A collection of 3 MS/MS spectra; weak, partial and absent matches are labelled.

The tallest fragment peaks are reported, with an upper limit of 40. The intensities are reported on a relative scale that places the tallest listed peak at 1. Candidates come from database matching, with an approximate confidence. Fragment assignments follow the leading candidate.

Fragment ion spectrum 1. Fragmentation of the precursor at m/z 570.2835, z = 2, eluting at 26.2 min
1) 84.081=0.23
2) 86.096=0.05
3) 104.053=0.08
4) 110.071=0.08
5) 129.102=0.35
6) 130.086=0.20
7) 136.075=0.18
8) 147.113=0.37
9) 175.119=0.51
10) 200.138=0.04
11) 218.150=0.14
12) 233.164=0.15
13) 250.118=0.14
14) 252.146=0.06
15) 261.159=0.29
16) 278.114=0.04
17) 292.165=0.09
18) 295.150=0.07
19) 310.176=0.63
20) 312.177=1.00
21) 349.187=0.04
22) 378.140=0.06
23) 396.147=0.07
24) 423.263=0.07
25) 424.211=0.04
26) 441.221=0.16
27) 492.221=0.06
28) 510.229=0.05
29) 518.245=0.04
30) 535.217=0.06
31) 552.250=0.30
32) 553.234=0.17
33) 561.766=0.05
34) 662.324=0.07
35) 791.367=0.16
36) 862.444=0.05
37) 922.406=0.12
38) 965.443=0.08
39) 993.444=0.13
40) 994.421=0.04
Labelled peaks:
84.081 → imm(K-NH3)
86.096 → imm(L/I)
104.053 → imm(M)
129.102 → y1-H2O
130.086 → y1-NH3
136.075 → imm(Y)
147.113 → y1
200.138 → y2-H2O
218.150 → y2
250.118 → a2
278.114 → b2
349.187 → y3
561.766 → prec-NH3(2+)
662.324 → b5
791.367 → b6
862.444 → y7
922.406 → b7
965.443 → a8
993.444 → b8
What it could be: {"NYIRDEMAK": "90%"}

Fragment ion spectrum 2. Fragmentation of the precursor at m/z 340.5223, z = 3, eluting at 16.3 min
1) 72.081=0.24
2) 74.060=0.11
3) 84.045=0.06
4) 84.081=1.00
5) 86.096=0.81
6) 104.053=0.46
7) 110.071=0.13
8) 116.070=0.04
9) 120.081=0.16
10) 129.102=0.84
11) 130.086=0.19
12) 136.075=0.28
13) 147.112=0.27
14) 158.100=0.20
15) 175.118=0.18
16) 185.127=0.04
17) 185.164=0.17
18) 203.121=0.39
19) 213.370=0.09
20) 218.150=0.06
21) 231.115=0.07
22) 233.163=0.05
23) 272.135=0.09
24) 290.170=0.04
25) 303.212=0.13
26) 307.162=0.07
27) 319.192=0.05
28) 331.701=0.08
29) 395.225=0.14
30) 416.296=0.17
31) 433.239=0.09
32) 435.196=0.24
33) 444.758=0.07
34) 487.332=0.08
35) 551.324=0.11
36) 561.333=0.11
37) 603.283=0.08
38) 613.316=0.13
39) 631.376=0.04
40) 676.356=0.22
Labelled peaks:
72.081 → imm(V)
74.060 → y1(2+)
84.081 → imm(K-NH3)
86.096 → imm(L/I)
104.053 → imm(M)
129.102 → y1-H2O
130.086 → y1-NH3
147.112 → y1
203.121 → a2
218.150 → y2
231.115 → b2
319.192 → y3
395.225 → y7(2+)
433.239 → y4
444.758 → y8(2+)
561.333 → y5
676.356 → y6
What it could be: {"MVLDKNTAK": "99%"}
Probably mixed in: DRYPALKR, charge 3, m/z 340.20; its peaks: y1 175.118, b2 272.135, y2 303.212, y3 416.296, b3 435.196, y4 487.332, b5 603.283

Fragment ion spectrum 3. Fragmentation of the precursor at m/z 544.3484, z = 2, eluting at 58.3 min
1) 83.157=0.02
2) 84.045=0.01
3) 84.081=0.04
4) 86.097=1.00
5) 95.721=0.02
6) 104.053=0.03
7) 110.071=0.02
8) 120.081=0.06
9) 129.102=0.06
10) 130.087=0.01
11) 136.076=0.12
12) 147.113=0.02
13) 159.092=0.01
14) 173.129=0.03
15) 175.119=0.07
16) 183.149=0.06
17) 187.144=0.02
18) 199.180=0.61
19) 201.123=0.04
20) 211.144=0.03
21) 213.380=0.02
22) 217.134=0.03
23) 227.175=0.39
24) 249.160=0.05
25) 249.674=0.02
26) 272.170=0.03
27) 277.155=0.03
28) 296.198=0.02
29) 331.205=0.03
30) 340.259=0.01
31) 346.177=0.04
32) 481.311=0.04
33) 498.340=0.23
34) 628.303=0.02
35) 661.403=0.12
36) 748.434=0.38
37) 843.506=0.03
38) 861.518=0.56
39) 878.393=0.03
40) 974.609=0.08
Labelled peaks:
86.097 → imm(L/I)
136.076 → imm(Y)
173.129 → internal LS-CO
175.119 → y1
183.149 → internal PL-CO
199.180 → a2
201.123 → internal LS
211.144 → internal PL
227.175 → b2
249.674 → y4(2+)
331.205 → y5(2+)
340.259 → b3
481.311 → y4-NH3
498.340 → y4
661.403 → y5
748.434 → y6
843.506 → y7-H2O
861.518 → y7
974.609 → y8
What it could be: {"ILLSYPLIR": "70%", "ILLSYPIIR": "25%"}

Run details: Sample source (organism): Maribacter sp. MAR_2009_72. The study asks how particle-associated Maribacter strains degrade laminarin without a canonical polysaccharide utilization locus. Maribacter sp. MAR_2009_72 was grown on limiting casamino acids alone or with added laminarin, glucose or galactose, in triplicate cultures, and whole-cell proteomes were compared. Digestion enzyme: trypsin. Instrument = Q Exactive HF; fragmentation = HCD.